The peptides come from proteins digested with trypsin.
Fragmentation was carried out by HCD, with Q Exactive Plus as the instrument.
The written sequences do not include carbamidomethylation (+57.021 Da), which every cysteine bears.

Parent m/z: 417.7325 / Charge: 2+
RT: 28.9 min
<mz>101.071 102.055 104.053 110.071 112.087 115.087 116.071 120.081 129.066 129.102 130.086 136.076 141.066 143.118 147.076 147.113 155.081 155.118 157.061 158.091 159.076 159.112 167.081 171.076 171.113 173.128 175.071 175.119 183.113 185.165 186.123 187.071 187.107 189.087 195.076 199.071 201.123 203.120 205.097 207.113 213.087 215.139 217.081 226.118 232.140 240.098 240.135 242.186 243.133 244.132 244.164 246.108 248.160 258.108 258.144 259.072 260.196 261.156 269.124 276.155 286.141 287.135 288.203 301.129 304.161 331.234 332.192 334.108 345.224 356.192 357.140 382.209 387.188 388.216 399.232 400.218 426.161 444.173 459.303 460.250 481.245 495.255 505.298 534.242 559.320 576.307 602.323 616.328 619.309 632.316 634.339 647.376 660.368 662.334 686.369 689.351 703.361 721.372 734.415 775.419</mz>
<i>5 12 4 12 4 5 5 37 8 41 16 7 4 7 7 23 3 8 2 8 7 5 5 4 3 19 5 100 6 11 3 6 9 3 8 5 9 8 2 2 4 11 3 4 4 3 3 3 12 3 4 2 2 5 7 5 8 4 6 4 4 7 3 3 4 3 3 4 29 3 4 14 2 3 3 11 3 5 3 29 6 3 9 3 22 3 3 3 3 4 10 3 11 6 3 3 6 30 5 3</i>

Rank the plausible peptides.
LSESSALK, probability 0.98

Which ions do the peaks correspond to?
102.055 [immonium E] | 129.102 [y1-H2O] | 130.086 [y1-NH3] | 147.113 [y1] | 173.128 [a2] | 183.113 [b2-H2O] | 201.123 [b2] | 242.186 [y2-H2O] | 260.196 [y2] | 331.234 [y3] | 505.298 [y5] | 616.328 [y6-H2O] | 634.339 [y6] | 703.361 [y7-H2O] | 721.372 [y7]

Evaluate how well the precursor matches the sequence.
Compared with the calculated m/z (417.7320), the error amounts to +1.2 ppm.

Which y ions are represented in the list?
y1, y2, y3, y5, y6 and y7.

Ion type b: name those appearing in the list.
b2.